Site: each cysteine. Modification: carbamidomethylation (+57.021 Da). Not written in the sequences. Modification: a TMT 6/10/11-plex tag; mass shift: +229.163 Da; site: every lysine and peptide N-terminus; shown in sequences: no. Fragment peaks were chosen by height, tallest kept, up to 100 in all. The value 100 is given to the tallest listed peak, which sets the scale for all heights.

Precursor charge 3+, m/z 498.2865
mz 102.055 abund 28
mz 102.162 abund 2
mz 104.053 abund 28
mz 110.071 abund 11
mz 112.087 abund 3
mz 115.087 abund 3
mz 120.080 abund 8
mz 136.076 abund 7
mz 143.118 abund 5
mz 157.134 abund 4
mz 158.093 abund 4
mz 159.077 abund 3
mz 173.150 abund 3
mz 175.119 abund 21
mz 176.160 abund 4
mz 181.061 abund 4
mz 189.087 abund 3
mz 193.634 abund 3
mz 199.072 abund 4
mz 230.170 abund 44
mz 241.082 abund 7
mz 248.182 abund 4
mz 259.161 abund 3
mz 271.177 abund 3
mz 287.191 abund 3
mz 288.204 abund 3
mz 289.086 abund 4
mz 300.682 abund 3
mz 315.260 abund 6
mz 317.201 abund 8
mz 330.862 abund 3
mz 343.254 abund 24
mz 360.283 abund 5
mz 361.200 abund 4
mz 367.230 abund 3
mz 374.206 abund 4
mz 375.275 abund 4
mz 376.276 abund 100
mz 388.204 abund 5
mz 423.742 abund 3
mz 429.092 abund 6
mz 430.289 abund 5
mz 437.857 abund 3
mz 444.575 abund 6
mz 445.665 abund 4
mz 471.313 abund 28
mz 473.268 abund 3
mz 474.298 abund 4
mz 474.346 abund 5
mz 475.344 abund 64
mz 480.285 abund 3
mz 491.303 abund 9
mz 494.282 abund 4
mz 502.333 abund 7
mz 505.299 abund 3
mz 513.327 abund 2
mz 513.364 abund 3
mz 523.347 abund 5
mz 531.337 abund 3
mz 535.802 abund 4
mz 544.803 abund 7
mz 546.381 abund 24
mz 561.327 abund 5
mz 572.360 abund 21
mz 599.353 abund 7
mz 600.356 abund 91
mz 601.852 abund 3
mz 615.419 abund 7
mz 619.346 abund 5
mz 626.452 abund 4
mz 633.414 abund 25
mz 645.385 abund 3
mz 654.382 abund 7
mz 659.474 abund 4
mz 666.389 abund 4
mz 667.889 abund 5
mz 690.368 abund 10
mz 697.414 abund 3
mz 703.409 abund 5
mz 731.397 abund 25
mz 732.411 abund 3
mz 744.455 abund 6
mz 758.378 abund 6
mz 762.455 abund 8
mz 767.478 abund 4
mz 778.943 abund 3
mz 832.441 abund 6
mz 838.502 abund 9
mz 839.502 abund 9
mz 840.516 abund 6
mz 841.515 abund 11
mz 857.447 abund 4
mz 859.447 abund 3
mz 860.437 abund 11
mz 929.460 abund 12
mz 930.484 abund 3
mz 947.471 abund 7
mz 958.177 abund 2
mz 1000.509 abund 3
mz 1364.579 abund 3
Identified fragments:
mz,ion
102.06,imm(E)
104.05,imm(M)
159.08,int(SA)
230.17,intact tag
315.26,a1
343.25,b1
376.28,y1
471.31,b2
475.34,y2
546.38,y3
572.36,a3
600.36,b3
633.41,y4
731.40,b4
762.46,y5
832.44,a5
860.44,b5
929.46,b6-H2O
947.47,b6
Possible identities:
* LQEMESAVK, probability 0.99
Bond coverage: 8 of 8
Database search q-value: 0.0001
Taxon: Rattus norvegicus
Observed mass: 1491.838 Da
Residues the ladder does not order: none

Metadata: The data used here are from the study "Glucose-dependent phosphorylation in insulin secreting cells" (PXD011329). Source organism: Rattus norvegicus. Sample details: strain: INS-1E; material: cell lysate; medium: Krebs-Ringer bicarbonate HEPES buffer; multiplexed conditions: high glucose 16.7 mM and low glucose 2.5 mM at 5, 30 and 60 min. The peptides come from proteins digested with trypsin. Spectra were acquired on LTQ Orbitrap Elite.